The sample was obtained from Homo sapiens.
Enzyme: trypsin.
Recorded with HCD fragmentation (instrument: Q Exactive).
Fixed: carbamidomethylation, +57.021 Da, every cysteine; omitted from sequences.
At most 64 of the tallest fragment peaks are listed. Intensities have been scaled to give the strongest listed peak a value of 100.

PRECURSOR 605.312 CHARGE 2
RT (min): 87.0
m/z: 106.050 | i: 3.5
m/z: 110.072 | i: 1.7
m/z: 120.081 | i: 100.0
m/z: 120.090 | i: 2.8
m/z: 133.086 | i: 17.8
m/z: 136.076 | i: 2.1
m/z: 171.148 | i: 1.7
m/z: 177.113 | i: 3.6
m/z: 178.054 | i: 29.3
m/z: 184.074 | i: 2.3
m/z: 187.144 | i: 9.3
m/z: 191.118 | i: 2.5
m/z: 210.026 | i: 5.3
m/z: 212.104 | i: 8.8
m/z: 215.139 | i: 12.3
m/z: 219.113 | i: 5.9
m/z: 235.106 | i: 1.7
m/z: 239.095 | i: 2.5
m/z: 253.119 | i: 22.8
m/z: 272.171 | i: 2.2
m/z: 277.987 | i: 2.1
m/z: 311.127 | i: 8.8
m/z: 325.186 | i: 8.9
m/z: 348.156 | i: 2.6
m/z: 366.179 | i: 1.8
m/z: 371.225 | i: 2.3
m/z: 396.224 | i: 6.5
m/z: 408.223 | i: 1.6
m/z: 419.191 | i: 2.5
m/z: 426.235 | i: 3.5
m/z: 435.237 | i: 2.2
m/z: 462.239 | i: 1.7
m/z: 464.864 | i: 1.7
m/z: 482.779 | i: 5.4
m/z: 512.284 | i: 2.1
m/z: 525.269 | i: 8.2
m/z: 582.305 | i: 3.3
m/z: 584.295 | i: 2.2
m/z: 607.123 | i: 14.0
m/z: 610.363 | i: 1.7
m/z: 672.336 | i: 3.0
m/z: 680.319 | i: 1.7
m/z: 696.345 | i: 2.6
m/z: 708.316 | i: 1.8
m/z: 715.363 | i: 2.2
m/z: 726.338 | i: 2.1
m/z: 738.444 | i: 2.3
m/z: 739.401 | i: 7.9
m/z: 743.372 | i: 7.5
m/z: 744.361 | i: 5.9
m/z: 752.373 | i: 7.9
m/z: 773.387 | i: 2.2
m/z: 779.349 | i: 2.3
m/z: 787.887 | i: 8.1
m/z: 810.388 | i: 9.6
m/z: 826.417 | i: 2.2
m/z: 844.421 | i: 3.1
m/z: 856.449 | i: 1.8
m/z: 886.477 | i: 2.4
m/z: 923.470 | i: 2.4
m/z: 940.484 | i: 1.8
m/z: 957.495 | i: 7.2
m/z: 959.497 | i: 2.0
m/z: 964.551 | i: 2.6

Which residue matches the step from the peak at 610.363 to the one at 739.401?
The spacing comes out at 129.038. That corresponds to glutamate (E), residue mass 129.043.

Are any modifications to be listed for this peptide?
No modification to report.

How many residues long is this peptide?
A total of 11 residues.

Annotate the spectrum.
106.050 = y1 +S | 253.119 = y2 +F | 215.139 = b2 +IT | 426.235 = b4 +PN | 610.363 = b6 +LA | 739.401 = b7 +E | 886.477 = b8 +F | 957.495 = b9 +A | 235.106 = y2-H2O | 408.223 = b4-H2O | 940.484 = b9-NH3 | 187.144 = a2 | 191.118 = int. FA-CO | 212.104 = int. PN | 219.113 = int. FA | 325.186 = int. PNL | 348.156 = int. AEF | 366.179 = int. FAF | 396.224 = int. PNLA | 419.191 = int. AEFA | 525.269 = int. PNLAE | 672.336 = int. PNLAEF | 120.081 = F immonium

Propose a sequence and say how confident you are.
1) ITPNLAEFAFS [0.99]

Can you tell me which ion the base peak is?
At m/z 120.081: F immonium, corresponding to the immonium ion of phenylalanine.

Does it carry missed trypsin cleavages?
There are none.